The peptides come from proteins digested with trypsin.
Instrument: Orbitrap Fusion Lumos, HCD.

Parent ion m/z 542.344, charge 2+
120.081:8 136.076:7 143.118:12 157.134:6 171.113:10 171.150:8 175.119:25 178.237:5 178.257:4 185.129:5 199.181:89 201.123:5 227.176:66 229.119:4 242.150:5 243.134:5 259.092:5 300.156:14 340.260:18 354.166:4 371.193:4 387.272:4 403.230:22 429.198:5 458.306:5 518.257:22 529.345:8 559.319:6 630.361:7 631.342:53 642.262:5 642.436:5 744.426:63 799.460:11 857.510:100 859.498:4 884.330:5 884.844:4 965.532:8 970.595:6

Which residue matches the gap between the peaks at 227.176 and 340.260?
The observed gap, 113.084, agrees with the residue mass of leucine or isoleucine (L/I), 113.084.

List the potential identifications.
1. LIILLDLDR	0.99

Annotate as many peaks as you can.
175.119 (y1) | 403.230 (y3) | 518.257 (y4) | 631.342 (y5) | 744.426 (y6) | 857.510 (y7) | 970.595 (y8) | 227.176 (b2) | 340.260 (b3) | 199.181 (a2) | 201.123 (internal-LD-CO) | 229.119 (internal-LD)

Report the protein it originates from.
Chemotaxis protein CheW (Moth_0741, Q2RKI0), residues 133 to 141.

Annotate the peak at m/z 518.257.
m/z 518.257 is y4: the last 4 residues (DLDR), charge 1+.